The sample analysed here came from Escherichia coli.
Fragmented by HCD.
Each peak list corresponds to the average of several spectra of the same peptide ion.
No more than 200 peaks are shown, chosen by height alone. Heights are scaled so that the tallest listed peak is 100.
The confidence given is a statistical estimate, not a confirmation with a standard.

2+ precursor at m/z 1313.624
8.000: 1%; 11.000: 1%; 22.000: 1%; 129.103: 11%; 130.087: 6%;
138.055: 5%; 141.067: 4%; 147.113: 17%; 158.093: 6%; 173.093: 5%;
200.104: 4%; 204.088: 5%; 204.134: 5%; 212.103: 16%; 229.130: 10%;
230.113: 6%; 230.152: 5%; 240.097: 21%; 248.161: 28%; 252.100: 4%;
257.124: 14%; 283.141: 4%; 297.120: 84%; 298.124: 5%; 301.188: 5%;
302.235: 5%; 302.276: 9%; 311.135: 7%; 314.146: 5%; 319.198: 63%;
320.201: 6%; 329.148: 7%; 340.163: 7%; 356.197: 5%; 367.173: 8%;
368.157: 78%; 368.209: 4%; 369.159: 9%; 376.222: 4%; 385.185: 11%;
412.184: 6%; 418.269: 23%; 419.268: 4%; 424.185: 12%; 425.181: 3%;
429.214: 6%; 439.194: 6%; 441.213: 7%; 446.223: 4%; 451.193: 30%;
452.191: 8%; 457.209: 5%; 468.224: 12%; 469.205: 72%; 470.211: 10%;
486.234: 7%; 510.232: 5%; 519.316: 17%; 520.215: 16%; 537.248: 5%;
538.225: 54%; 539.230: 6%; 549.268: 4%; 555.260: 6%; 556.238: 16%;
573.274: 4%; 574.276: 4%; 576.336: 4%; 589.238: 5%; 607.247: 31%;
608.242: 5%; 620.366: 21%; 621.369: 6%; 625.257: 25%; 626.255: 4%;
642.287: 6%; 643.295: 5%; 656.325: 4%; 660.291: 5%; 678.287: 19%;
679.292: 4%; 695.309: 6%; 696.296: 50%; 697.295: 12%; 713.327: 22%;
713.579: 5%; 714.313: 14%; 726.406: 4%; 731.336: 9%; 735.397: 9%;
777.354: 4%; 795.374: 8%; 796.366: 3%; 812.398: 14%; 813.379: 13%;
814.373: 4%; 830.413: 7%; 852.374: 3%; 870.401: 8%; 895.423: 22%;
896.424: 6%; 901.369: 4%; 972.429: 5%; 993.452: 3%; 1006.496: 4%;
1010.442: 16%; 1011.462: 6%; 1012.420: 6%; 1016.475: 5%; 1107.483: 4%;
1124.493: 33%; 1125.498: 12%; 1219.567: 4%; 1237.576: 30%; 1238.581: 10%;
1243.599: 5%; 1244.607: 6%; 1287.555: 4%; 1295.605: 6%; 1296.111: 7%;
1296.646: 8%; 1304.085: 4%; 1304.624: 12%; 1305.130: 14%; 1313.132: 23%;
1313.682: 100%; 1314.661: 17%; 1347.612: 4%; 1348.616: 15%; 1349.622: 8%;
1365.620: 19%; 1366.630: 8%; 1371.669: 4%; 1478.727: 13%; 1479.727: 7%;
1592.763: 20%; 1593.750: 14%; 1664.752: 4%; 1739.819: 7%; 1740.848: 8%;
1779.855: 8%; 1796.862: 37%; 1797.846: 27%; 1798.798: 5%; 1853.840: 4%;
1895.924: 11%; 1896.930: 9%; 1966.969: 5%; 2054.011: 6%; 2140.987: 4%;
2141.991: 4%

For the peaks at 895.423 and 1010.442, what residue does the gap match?
The residue matching the gap of 115.019 is aspartate (D), residue mass 115.027.

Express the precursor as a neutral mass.
The value is 2625.233 Da, the product of (m/z − 1.00728) and 2.

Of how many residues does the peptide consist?
Its length is 25 residues.

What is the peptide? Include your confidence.
[Carbamidomethyl]-QAGATSSAVGFNIQLNDC[Carbamidomethyl]DTTVATK
Estimated probability: 0.99

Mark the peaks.
297.120 b3-NH3+, 368.157 b4-NH3+, 469.205 b5-NH3+, 319.198 y3+, 1796.862 y16+, 1124.493 y10+, 1237.576 y11+, 248.161 y2+, 1797.846 y16+ M+1, 418.269 y4+, 713.327 b8-H2O+, 895.423 y8+, 240.097 b2-NH3+, 620.366 y6+, 1592.763 y14+, 1365.620 y12+, 147.113 y1+, 519.316 y5+, 556.238 b6-NH3+, 1010.442 y9+, 212.103 internal GAT-H2O, 1348.616 y12-NH3+, 714.313 b8-NH3+, 1593.750 y14+ M+1, 257.124 b2+, 812.398 b9-H2O+, 1305.130 precursor-H2O++ M+1, 813.379 b9-NH3+, 1478.727 y13+, 468.224 b5-H2O+, 1125.498 y10+ M+1, 1304.624 precursor-H2O++, 1895.924 y17+, 129.103 y1-H2O+, 385.185 b4+, 1238.581 y11+ M+1, 229.130 a2+, 470.211 b5-NH3+ M+1, 735.397 y7+, 369.159 b4-NH3+ M+1, 1896.930 y17+ M+1, 731.336 b8+, 1349.622 y12-NH3+ M+1, 367.173 b4-H2O+, 1366.630 y12+ M+1, 1740.848 y15+ M+1, 1779.855 y16-NH3+, 1739.819 y15+, 486.234 b5+, 830.413 b9+, 1479.727 y13+ M+1, 1011.462 y9+ M+1, 1244.607 b13-NH3+, 642.287 b7-H2O+, 621.369 y6+ M+1, 320.201 y3+ M+1, 230.113 internal GAT, 130.087 y1-NH3+, 555.260 b6-H2O+, 896.424 y8+ M+1, 158.093 a1+, 2054.011 y19+, 1016.475 b11-H2O+, 298.124 b3-NH3+ M+1, 301.188 y3-H2O+, 230.152 y2-H2O+, 314.146 b3+, 173.093 internal AT, 1243.599 b13-H2O+, 660.291 b7+, 643.295 b7-H2O+ M+1, 1966.969 y18+, 356.197 internal NIQ, 419.268 y4+ M+1, 573.274 b6+, 1347.612 y12-H2O+, 1371.669 b14-H2O+, 2141.991 y20+ M+1, 1107.483 y10-NH3+, 2140.987 y20+, 1219.567 y11-H2O+, 814.373 b9-NH3+ M+1, 200.104 internal AGA

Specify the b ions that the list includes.
b2, b3, b4, b5, b6, b7, b8 and b9.